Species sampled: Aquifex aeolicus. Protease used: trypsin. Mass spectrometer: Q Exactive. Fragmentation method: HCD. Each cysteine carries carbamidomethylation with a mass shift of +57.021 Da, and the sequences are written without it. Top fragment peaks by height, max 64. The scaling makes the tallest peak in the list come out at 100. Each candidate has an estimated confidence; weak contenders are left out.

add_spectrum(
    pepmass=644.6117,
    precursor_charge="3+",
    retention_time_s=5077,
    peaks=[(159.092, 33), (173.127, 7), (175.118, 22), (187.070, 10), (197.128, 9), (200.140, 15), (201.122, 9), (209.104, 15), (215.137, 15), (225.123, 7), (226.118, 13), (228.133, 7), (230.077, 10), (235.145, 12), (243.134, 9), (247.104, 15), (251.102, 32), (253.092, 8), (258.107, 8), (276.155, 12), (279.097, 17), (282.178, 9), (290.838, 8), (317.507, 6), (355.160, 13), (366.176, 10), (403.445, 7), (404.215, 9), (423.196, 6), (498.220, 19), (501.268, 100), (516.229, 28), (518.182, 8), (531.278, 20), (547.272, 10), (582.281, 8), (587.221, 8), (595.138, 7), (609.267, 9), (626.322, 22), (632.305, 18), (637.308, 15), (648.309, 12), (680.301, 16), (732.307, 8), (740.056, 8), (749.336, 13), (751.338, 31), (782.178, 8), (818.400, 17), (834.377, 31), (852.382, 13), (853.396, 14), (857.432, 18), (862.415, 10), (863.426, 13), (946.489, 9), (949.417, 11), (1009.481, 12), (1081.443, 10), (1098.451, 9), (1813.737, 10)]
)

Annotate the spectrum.
y_2 (276.16), y_3 (404.22), y_4 (501.27), y_5 (648.31), y_6 (834.38), y_7 (949.42), b_2 (187.07), b_4 (423.20), b_6 (609.27), b_7 (680.30), b_8 (751.34), b_9 (852.38), b_11 (1098.45), internal EGA (258.11), internal PQE (355.16), internal EVH (366.18), Imm-W (159.09)

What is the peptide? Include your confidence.
* GEVHEGAATMDWM(ox)PQEK: very likely, 90%
* GEVHEGAATM(ox)DWMPQEK: long shot, 5%
Too few site-determining ions to place the modification firmly.

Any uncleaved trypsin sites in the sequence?
No site was missed.

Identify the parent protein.
Elongation factor G (fusA, O66428), residues 41 to 57.